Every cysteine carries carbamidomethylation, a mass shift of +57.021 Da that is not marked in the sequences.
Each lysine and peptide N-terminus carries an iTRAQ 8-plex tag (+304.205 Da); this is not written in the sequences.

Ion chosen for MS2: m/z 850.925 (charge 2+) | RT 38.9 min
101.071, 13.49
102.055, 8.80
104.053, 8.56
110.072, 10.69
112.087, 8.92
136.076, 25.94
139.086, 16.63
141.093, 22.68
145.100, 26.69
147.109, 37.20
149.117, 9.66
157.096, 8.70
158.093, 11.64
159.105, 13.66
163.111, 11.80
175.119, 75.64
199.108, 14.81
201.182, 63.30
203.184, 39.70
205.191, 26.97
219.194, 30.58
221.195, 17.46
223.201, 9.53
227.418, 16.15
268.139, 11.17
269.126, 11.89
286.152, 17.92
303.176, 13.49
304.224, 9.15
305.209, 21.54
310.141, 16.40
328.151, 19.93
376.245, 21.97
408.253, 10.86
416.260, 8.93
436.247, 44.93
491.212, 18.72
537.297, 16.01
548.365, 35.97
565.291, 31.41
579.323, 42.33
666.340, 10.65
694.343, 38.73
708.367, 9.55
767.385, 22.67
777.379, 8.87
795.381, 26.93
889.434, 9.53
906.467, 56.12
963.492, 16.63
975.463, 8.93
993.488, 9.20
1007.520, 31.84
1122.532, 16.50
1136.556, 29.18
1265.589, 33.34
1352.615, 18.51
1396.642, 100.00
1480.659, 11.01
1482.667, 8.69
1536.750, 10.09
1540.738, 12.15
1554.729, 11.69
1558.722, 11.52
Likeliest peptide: MEETPTEYLQR (confident, 99%)
Elemental formula: C66[13C]7H117N18[15N]O25S
Calculated monoisotopic mass: 1699.8394 Da
Intensity explained: 52%
Cleavages seen: 9 of 10
Observed mass: 1699.835 Da
Residues whose order the peaks leave open: P5-T6
Assignments: 175.119 y1; 303.176 y2; 416.260 y3; 579.323 y4; 708.367 y5; 906.467 y7; 1007.520 y8; 1136.556 y9; 1265.589 y10; 436.247 b1; 565.291 b2; 694.343 b3; 795.381 b4; 993.488 b6; 1122.532 b7; 158.093 y1-NH3; 286.152 y2-NH3; 889.434 y7-NH3; 777.379 b4-H2O; 975.463 b6-H2O; 408.253 a1; 537.297 a2; 666.340 a3; 767.385 a4; 199.108 int. TP; 310.141 int. ETP-H2O; 328.151 int. ETP; 491.212 int. PTEY; 101.071 imm(Q); 102.055 imm(E); 104.053 imm(M); 112.087 imm(R-NH3); 136.076 imm(Y)

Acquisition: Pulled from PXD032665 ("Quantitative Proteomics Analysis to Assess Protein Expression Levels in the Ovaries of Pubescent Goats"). Organism of origin: Capra hircus. Conditions of this sample: strain: Anhui white goat; material: ovary; itraq mix: prepubertal and pubertal ovaries. The digesting enzyme was trypsin. Spectra were acquired on Q Exactive HF.